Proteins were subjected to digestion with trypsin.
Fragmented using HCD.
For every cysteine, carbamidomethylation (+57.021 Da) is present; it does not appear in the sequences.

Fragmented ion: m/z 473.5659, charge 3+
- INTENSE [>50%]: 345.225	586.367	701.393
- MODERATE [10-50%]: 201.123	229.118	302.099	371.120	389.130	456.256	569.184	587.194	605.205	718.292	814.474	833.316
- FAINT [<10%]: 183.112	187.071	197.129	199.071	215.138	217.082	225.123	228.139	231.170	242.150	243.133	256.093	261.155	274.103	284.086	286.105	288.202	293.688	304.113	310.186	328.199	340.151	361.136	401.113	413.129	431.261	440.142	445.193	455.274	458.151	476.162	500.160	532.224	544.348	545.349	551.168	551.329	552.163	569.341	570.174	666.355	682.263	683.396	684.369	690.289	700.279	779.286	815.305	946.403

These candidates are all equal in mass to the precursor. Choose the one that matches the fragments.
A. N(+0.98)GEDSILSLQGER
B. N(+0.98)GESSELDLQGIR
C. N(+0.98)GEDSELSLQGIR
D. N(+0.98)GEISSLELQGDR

Candidate B: N(+0.98)GESSELDLQGIR.

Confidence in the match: 0.99
Peak assignments:
GE internal 187.071
ES-H2O internal 199.071
LD-CO internal 201.123
EL-CO internal 215.138
ES internal 217.082
EL-H2O internal 225.123
LD internal 229.118
LQ internal 242.150
EL internal 243.133
a3 274.103
b3-H2O 284.086
ESS-H2O internal 286.105
y2 288.202
y5++ 293.688
b3 302.099
ESS internal 304.113
y3-NH3 328.199
y3 345.225
a4 361.136
b4-H2O 371.120
b4 389.130
SELD internal 445.193
y4-H2O 455.274
y4-NH3 456.256
b5-H2O 458.151
b5 476.162
y5-NH3 569.341
y5 586.367
b6-H2O 587.194
b6 605.205
y6-NH3 684.369
a7 690.289
b7-H2O 700.279
y6 701.393
b7 718.292
y7 814.474
b8-H2O 815.305
b8 833.316
b9 946.403